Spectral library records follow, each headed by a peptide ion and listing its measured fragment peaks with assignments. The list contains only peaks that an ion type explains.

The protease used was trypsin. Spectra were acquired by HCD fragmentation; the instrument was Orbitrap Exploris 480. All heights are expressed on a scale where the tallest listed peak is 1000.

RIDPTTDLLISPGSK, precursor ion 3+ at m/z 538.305
129.103:183 (y(1)-18), 155.082:104 (internal PG), 201.124:76 (internal IS), 217.083:50 (internal TD), 234.147:67 (y(2)), 292.167:61 (b(5)^2),
333.684:53 (b(6)-18^2), 370.212:56 (y(4)-18), 385.221:350 (b(3)), 388.221:698 (y(4)), 391.198:69 (b(7)-18^2), 457.240:71 (y(5)-18),
475.253:560 (y(5)), 565.311:86 (b(5)-18), 583.322:141 (b(5)), 588.338:695 (y(6)), 666.359:53 (b(6)-18), 701.423:376 (y(7)),
799.398:1000 (b(7)), 912.483:443 (b(8)), 929.539:59 (y(9)), 1025.568:139 (b(9))
Conf.: 99%

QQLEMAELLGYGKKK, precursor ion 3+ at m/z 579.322
102.055:140 (imm. E), 129.103:218 (y(1)-18), 147.114:116 (y(1)), 186.125:158 (internal GK), 201.089:110 (internal AE), 215.140:89 (internal LE-28),
240.099:348 (b(2)-17), 243.135:199 (internal LE), 275.210:98 (y(2)), 332.128:98 (internal EMA), 353.184:148 (b(3)-17), 397.253:109 (y(7)^2),
453.797:93 (y(8)^2), 460.327:125 (y(4)), 482.230:121 (b(4)-17), 553.835:242 (y(10)^2), 573.319:207 (p-18^3), 573.651:312 (p-17^3),
612.286:107 (b(5)-18), 619.356:398 (y(11)^2), 623.389:129 (y(5)), 674.871:227 (y(12)-18^2), 680.413:1000 (y(6)), 683.319:133 (b(6)-18),
683.877:271 (y(12)^2), 740.420:289 (y(13)^2), 793.498:522 (y(7)), 812.365:430 (b(7)-18), 830.376:150 (b(7)), 906.586:208 (y(8)),
925.450:210 (b(8)-18), 1035.625:123 (y(9)), 1106.664:102 (y(10))
Conf.: 99%